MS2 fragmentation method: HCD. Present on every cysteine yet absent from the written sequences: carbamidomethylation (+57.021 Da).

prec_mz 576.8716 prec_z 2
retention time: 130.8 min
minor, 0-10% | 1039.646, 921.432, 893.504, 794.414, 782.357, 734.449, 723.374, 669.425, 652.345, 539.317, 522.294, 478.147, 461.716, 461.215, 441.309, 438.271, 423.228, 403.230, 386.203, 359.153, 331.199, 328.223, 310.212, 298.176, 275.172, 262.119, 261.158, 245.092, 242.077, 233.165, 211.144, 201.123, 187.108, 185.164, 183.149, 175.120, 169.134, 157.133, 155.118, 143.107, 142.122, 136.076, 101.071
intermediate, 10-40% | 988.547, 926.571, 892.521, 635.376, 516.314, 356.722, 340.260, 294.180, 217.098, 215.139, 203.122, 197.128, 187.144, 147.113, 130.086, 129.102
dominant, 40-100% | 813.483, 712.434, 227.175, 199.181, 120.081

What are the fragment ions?
101.071,imm Q
129.102,y1-H2O
130.086,y1-NH3
147.113,y1
169.134,PV-CO internal
187.108,y2-NH3
187.144,IT-CO internal
197.128,PV internal
199.181,a2
215.139,IT internal
227.175,b2
275.172,y3
298.176,TPV internal
310.212,PVL internal
328.223,LIT internal
340.260,b3
356.722,y7(2+)
386.203,y4-NH3
403.230,y4
438.271,PVLQ internal
441.309,b4
516.314,y5
712.434,y7
813.483,y8
926.571,y9
1039.646,y10

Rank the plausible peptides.
1. LLITPVLQAGK (almost certain, 99%)

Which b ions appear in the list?
b2, b3 and b4.

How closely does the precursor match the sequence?
Calculated m/z: 576.8712; error: +0.7 ppm.